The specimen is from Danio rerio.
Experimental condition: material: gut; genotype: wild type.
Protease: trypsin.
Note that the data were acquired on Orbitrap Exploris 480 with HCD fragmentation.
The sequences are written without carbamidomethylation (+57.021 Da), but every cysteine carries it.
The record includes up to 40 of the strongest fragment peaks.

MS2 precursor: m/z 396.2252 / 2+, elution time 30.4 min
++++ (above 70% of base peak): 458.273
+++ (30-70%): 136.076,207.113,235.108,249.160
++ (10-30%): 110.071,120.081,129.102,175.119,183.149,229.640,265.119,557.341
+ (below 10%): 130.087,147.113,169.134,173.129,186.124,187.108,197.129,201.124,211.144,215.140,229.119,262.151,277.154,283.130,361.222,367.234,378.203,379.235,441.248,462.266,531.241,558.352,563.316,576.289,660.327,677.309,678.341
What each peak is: 136.076 [immonium Y]; 169.134 [int(VP-CO)]; 175.119 [y1]; 187.108 [int(VS)]; 197.129 [int(VP)]; 207.113 [a2]; 229.640 [y4++]; 235.108 [b2]; 262.151 [y2]; 361.222 [y3]; 441.248 [y4-NH3]; 458.273 [y4]; 557.341 [y5]
Potential peptides:
1) AYVPVSR (0.98)
Elemental formula: C36H58N10O10; Theoretical neutral mass: 790.4337 Da; Mass error: +2.7 ppm; Matched intensity: 59%; Cleavages seen: 5 of 6; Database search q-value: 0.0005; Protein: Ribose-5-phosphate isomerase (rpia, Q5U3H4); Residues: 185-191; Species: Danio rerio; Observed mass: 790.436 Da; Termini: one end was not made by the enzyme